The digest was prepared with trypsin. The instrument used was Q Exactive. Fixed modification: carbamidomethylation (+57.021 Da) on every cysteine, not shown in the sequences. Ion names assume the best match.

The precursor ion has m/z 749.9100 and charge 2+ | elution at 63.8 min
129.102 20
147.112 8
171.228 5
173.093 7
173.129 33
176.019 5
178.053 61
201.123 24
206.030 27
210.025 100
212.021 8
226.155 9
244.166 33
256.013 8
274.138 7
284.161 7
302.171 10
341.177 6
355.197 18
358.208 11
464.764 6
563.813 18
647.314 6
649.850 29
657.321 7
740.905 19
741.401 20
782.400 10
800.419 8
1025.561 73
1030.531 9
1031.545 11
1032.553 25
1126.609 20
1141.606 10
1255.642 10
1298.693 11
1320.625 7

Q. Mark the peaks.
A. [(129.102, "y1-H2O"), (147.112, "y1"), (173.093, "internal TA"), (173.129, "a2"), (201.123, "b2"), (226.155, "y2-H2O"), (244.166, "y2"), (274.138, "internal TAT"), (284.161, "b3-H2O"), (302.171, "b3"), (355.197, "b4-H2O"), (358.208, "y3"), (464.764, "y8 2+"), (563.813, "y10 2+"), (649.850, "y12 2+"), (740.905, "prec-H2O 2+"), (741.401, "prec-NH3 2+"), (782.400, "y7-H2O"), (800.419, "y7"), (1025.561, "y9"), (1126.609, "y10"), (1141.606, "b11"), (1255.642, "b12"), (1298.693, "y12")]

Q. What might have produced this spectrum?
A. SITATPKDIVDNPK
Est. probability: 99%